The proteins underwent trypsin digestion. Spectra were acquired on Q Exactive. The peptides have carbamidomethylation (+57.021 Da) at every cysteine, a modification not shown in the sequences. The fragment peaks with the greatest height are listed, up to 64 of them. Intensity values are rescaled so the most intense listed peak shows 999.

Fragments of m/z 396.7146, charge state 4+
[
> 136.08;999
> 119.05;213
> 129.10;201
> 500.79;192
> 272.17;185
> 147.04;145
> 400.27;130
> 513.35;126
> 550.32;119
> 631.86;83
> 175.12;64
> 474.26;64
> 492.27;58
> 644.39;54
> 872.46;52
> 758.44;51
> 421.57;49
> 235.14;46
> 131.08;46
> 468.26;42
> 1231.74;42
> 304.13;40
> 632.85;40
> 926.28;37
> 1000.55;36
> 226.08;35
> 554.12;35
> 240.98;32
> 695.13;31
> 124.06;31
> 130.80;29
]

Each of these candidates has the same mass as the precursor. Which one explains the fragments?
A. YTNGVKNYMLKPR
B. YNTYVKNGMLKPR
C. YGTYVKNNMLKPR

YGTYVKNNMLKPR, option C.

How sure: firm
Matched peaks:
Imm-Y: 136.08
y8^2: 500.79
y2: 272.17
y3: 400.27
y4: 513.35
y9^2: 550.32
y10^2: 631.86
y1: 175.12
y12^3: 474.26
y8-NH3^2: 492.27
y5: 644.39
y6: 758.44
y10^3: 421.57
b3-H2O: 304.13